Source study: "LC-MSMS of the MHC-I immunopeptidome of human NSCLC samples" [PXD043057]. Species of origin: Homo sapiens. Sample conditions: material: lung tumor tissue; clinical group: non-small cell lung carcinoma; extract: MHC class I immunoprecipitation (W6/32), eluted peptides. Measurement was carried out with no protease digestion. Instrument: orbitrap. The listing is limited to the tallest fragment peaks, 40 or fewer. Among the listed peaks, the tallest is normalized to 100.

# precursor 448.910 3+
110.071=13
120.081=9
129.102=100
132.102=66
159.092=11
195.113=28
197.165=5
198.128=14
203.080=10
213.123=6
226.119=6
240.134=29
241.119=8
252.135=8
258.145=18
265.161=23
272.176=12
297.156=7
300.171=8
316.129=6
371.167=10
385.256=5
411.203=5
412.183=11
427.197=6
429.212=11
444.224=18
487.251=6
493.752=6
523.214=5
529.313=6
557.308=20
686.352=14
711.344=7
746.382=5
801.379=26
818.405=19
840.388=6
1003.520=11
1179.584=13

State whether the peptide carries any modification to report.
No, none.

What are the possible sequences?
KEWLEDKGQVL
Confidence: 99%

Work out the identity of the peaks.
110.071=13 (n/a)
120.081=9 (n/a)
129.102=100 (n/a)
132.102=66 (y1)
159.092=11 (W immonium)
195.113=28 (n/a)
197.165=5 (n/a)
198.128=14 (n/a)
203.080=10 (n/a)
213.123=6 (n/a)
226.119=6 (n/a)
240.134=29 (b2-18)
241.119=8 (b2-17)
252.135=8 (n/a)
258.145=18 (b2)
265.161=23 (n/a)
272.176=12 (n/a)
297.156=7 (n/a)
300.171=8 (n/a)
316.129=6 (n/a)
371.167=10 (n/a)
385.256=5 (n/a)
411.203=5 (int. EWL-18)
412.183=11 (n/a)
427.197=6 (b3-17)
429.212=11 (int. EWL)
444.224=18 (b3)
487.251=6 (n/a)
493.752=6 (b8^2+)
523.214=5 (n/a)
529.313=6 (a4)
557.308=20 (b4)
686.352=14 (b5)
711.344=7 (n/a)
746.382=5 (n/a)
801.379=26 (b6)
818.405=19 (n/a)
840.388=6 (n/a)
1003.520=11 (n/a)
1179.584=13 (n/a)

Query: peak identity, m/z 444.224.
Ion: b3. m/z: 444.224. Corresponds to the first 3 residues (KEW), charge 1+.

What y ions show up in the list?
y1.

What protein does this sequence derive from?
Lupus La protein (SSB, P05455), residues 128 to 138.

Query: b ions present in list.
b2, b3, b4, b5, b6 and b8.